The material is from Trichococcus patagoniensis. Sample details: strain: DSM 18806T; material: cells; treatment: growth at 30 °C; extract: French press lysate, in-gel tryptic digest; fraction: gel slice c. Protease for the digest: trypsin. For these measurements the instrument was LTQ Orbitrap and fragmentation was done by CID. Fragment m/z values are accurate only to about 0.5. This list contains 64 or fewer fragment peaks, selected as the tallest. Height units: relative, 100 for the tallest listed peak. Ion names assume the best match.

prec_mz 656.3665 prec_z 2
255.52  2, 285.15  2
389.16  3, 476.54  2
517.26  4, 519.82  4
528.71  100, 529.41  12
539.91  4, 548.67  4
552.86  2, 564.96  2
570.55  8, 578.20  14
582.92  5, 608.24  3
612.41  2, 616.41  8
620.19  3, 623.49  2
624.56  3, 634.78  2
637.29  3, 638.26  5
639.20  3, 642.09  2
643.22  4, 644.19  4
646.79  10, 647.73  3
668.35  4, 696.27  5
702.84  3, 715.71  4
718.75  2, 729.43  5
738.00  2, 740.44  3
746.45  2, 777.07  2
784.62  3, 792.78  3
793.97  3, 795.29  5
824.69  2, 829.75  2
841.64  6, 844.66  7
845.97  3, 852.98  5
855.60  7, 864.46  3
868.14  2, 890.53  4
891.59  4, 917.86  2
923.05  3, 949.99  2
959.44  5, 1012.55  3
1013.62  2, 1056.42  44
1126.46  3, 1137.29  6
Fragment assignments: y3 +TIR (389.16), y4 +Q (517.26), y5 +V (616.41), y6 +I (729.43), y8 +DD (959.44), y9 +P (1056.42), y9 2+ (528.71), y10 2+ +V (578.20), b7 (696.27), b8 +V (795.29)
Top hit: VGVPDDIVQTIR
P(correct): 0.99
Theoretical neutral mass: 1310.7194 Da | Share of listed intensity explained: 50% | Cleavages seen: 7 of 11 | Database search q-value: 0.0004 | Taxon: Trichococcus patagoniensis | Precursor neutral mass: 1310.718 Da